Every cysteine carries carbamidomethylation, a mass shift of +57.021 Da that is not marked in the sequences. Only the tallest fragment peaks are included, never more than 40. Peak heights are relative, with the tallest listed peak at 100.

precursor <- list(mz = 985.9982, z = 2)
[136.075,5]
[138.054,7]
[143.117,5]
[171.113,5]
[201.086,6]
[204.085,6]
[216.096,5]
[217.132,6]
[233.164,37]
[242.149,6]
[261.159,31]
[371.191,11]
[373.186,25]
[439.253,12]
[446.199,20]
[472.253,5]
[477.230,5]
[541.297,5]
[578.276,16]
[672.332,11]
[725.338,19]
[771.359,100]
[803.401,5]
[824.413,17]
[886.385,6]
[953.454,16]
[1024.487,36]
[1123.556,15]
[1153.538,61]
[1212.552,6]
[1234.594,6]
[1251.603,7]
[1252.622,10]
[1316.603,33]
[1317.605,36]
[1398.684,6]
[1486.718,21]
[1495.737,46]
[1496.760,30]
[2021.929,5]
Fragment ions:
a2+	233.164
b2+	261.159
int(QPF)	373.186
int(PFQV)	472.253
y5+	477.230
y6+	578.276
int(PFQVAE)	672.332
y7+	725.338
y15-H2O++	803.401
y8+	824.413
y9+	953.454
y10+	1024.487
y11+	1123.556
y12-NH3+	1234.594
y12+	1251.603
y13+	1398.684
y14+	1495.737
Proposed sequence: FLSQPFQVAEVFTGSEGK
Confidence: confident, 99%
Modified residues: none | Elemental formula: C91H135N21O28 | Calculated mass: 1969.9785 Da | Precursor error: +1.7 ppm | Explained intensity: 43% | Bond coverage: 11 of 17 | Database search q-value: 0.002 | Termini: one end was not made by the enzyme | Residues whose order the peaks leave open: F1-L2, S3-Q4, G14-K18

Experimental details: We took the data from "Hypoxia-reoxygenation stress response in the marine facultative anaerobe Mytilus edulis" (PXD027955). Species of origin: Mytilus edulis. Sample conditions: material: digestive gland mitochondria; extract: phosphoprotein enrichment; treatment: normoxic control. Digestion enzyme: trypsin. Which instrument? Q Exactive.